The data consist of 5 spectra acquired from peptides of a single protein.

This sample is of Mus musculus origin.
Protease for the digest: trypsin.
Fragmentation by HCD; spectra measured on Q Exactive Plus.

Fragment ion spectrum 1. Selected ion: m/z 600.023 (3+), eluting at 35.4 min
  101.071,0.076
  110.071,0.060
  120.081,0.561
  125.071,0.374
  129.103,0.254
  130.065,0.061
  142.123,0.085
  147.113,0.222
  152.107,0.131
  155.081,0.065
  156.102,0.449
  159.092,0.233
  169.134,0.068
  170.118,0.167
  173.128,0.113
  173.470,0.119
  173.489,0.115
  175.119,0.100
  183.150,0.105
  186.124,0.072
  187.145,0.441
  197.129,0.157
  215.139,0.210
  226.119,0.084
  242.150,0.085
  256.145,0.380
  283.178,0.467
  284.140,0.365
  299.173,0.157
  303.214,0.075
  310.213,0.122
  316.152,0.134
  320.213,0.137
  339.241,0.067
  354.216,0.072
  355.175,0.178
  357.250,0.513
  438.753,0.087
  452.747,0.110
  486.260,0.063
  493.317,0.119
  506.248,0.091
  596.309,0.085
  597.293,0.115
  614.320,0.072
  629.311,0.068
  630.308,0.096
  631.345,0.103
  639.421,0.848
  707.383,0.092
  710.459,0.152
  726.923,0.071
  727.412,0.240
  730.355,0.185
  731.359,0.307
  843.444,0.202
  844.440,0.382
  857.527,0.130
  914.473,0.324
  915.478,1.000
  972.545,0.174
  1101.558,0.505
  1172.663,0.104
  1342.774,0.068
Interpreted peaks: 147.113 -> y1 +K | 357.250 -> y3 +PL | 639.421 -> y6 +PGK | 320.213 -> y6++ | 710.459 -> y7 +A | 857.527 -> y8 +F | 972.545 -> y9 +D | 1172.663 -> y10 +K[Lactyl] | 1342.774 -> y12 +GL | 215.139 -> b2 +LT | 129.103 -> y1-H2O | 339.241 -> y3-H2O | 726.923 -> y13-H2O++ | 727.412 -> y13-NH3++ | 197.129 -> b2-H2O | 310.213 -> b3-H2O | 187.145 -> a2 | 226.119 -> internal-APG | 283.178 -> internal-PGK | 299.173 -> internal-IQG | 354.216 -> internal-APGK | 493.317 -> internal-PGKPL | 101.071 -> imm(Q) | 120.081 -> imm(F)
Best hit: LTIQGLK[Lactyl]DFAPGKPLK
Match confidence: probable

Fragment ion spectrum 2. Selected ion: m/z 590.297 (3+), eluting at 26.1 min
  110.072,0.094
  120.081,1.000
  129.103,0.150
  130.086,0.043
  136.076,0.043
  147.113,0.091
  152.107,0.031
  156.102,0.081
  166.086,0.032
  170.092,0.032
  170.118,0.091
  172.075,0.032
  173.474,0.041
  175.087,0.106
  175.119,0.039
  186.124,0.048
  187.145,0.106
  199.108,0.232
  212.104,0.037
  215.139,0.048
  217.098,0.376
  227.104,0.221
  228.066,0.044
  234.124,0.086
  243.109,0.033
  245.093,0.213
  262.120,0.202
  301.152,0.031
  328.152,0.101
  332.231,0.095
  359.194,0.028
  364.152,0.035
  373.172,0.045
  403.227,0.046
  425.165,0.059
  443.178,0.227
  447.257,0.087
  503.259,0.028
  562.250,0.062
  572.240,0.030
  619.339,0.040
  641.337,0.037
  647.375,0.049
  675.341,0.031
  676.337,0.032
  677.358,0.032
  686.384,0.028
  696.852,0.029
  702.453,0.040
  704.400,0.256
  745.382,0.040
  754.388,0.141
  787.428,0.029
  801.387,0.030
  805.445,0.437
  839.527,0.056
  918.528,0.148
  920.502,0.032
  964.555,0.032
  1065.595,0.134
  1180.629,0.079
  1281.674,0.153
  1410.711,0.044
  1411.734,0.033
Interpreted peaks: 147.113 -> y1 +K | 332.231 -> y3 +GK | 447.257 -> y4 +D | 647.375 -> y5 +K[Lactyl] | 704.400 -> y6 +G | 805.445 -> y7 +T | 403.227 -> y7++ | 918.528 -> y8 +L | 1065.595 -> y9 +F | 1180.629 -> y10 +D | 1281.674 -> y11 +T | 641.337 -> y11++ | 1410.711 -> y12 +E | 754.388 -> y13++ +P | 503.259 -> y13+++ | 262.120 -> b2 +FN | 129.103 -> y1-H2O | 130.086 -> y1-NH3 | 686.384 -> y6-H2O | 787.428 -> y7-H2O | 696.852 -> y12-H2O++ | 745.382 -> y13-H2O++ | 245.093 -> b2-NH3 | 572.240 -> b5-NH3 | 234.124 -> a2 | 186.124 -> internal-GK | 187.145 -> internal-LT-CO | 199.108 -> internal-PE-CO | 212.104 -> internal-NP | 215.139 -> internal-LT | 227.104 -> internal-PE | 301.152 -> internal-DGK | 328.152 -> internal-PET | 359.194 -> internal-TGK[Lactyl] | 364.152 -> internal-TDF | 373.172 -> internal-GK[Lactyl]D | 443.178 -> internal-PETD | 120.081 -> imm(F)
Best hit: FNPETDFLTGK[Lactyl]DGKK
Match confidence: probable

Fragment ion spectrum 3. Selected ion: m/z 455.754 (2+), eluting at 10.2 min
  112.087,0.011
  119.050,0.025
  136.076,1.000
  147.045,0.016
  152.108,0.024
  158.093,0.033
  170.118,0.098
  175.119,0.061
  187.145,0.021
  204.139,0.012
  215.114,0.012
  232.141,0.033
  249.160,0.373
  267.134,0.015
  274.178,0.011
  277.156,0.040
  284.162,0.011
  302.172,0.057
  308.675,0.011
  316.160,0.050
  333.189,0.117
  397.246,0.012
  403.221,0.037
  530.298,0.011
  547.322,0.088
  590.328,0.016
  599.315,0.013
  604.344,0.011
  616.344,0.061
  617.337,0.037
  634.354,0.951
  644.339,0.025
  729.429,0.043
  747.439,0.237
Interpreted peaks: 175.119 -> y1 +R | 232.141 -> y2 +G | 333.189 -> y3 +T | 547.322 -> y4 +K[hydroxyisobutyryl] | 634.354 -> y5 +S | 747.439 -> y6 +L | 277.156 -> b2 +YL | 158.093 -> y1-NH3 | 215.114 -> y2-NH3 | 316.160 -> y3-NH3 | 530.298 -> y4-NH3 | 616.344 -> y5-H2O | 308.675 -> y5-H2O++ | 729.429 -> y6-H2O | 249.160 -> a2 | 274.178 -> internal-SK[hydroxyisobutyryl]-CO | 284.162 -> internal-SK[hydroxyisobutyryl]-H2O | 302.172 -> internal-SK[hydroxyisobutyryl] | 403.221 -> internal-SK[hydroxyisobutyryl]T | 112.087 -> imm(R-NH3) | 136.076 -> imm(Y)
Best hit: YLSK[hydroxyisobutyryl]TGR
Match confidence: probable

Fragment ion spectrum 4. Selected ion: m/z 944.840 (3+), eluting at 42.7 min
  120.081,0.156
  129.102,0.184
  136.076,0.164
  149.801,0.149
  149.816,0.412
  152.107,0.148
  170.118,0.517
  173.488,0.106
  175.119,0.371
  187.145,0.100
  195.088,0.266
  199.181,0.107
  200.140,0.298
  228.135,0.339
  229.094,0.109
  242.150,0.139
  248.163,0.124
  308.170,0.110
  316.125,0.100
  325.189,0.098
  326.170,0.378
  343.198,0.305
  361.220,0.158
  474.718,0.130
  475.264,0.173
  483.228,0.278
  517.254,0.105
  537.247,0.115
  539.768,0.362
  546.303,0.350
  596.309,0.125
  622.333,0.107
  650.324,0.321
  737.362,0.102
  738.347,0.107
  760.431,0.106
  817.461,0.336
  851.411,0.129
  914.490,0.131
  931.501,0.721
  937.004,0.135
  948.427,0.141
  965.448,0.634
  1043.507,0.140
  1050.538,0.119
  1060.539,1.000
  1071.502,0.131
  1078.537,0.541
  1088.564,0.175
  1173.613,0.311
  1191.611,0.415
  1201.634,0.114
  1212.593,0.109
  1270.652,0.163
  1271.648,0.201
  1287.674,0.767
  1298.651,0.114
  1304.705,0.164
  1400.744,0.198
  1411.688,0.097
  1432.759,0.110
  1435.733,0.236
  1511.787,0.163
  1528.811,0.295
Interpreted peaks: 175.119 -> y1 +R | 361.220 -> y3 +SV | 475.264 -> y4 +N | 546.303 -> y5 +A | 760.431 -> y6 +K[hydroxyisobutyryl] | 817.461 -> y7 +G | 931.501 -> y8 +N | 1060.539 -> y9 +E | 1173.613 -> y10 +I | 1287.674 -> y11 +N | 1400.744 -> y12 +I | 1528.811 -> y14 +GA | 195.088 -> b2 +GH | 308.170 -> b3 +L | 537.247 -> b5 +DN | 650.324 -> b6 +I | 737.362 -> b7 +S | 851.411 -> b8 +N | 965.448 -> b9 +N | 483.228 -> b9++ | 1078.537 -> b10 +L | 539.768 -> b10++ | 1191.611 -> b11 +L | 596.309 -> b11++ | 1304.705 -> b12 +I | 1432.759 -> b14 +GA | 1043.507 -> y9-NH3 | 1270.652 -> y11-NH3 | 1511.787 -> y14-NH3 | 948.427 -> b9-NH3 | 474.718 -> b9-NH3++ | 1271.648 -> b24-NH3++ | 622.333 -> a6 | 1050.538 -> a10 | 200.140 -> internal-NI-CO | 228.135 -> internal-NI | 229.094 -> internal-NN | 242.150 -> internal-IGA | 316.125 -> internal-SNN | 343.198 -> internal-GK[hydroxyisobutyryl]A
Best hit: GHLDNISNNLLIGAINIENGK[hydroxyisobutyryl]ANSVR
Match confidence: probable

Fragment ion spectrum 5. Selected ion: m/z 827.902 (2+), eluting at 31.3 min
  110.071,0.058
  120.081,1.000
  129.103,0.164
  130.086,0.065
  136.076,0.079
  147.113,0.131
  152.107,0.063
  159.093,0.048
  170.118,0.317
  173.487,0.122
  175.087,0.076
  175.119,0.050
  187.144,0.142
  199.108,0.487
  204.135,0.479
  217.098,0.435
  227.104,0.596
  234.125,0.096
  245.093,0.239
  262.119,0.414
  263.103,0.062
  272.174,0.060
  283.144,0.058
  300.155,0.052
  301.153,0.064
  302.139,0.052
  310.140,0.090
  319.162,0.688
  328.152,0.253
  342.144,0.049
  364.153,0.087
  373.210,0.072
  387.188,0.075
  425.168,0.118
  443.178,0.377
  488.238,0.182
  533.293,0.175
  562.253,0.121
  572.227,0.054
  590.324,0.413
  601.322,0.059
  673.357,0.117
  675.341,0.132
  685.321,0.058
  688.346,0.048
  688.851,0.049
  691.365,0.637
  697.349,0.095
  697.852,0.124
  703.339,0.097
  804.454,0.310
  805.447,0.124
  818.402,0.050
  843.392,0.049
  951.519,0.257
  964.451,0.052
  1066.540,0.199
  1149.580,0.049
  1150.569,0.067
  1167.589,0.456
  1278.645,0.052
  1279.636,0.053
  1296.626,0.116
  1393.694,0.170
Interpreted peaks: 147.113 -> y1 +K | 204.135 -> y2 +G | 319.162 -> y3 +D | 533.293 -> y4 +K[hydroxyisobutyryl] | 590.324 -> y5 +G | 691.365 -> y6 +T | 804.454 -> y7 +L | 951.519 -> y8 +F | 1066.540 -> y9 +D | 1167.589 -> y10 +T | 1296.626 -> y11 +E | 1393.694 -> y12 +P | 697.349 -> y12++ | 262.119 -> b2 +FN | 964.451 -> b8 | 129.103 -> y1-H2O | 130.086 -> y1-NH3 | 301.153 -> y3-H2O | 302.139 -> y3-NH3 | 673.357 -> y6-H2O | 1149.580 -> y10-H2O | 1150.569 -> y10-NH3 | 1278.645 -> y11-H2O | 688.346 -> y12-H2O++ | 245.093 -> b2-NH3 | 342.144 -> b3-NH3 | 572.227 -> b5-NH3 | 234.125 -> a2 | 199.108 -> internal-PE-CO | 227.104 -> internal-PE | 263.103 -> internal-DF | 310.140 -> internal-PET-H2O | 328.152 -> internal-PET | 364.153 -> internal-TDF | 373.210 -> internal-TGK[hydroxyisobutyryl] | 387.188 -> internal-GK[hydroxyisobutyryl]D | 443.178 -> internal-PETD | 488.238 -> internal-TGK[hydroxyisobutyryl]D | 120.081 -> imm(F) | 688.851 -> y12-H2O++ isotope | 697.852 -> y12++ isotope
Best hit: FNPETDFLTGK[hydroxyisobutyryl]DGK
Match confidence: probable

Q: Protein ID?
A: Aconitate hydratase, mitochondrial (Aco2, Q99KI0).

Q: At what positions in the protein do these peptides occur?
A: YLSKTGR (306-312), FNPETDFLTGKDGK (507-520), FNPETDFLTGKDGKK (507-521), GHLDNISNNLLIGAINIENGKANSVR (608-633), LTIQGLKDFAPGKPLK (724-739).

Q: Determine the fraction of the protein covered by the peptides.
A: Residue count: 64 covered of 780 total (8%).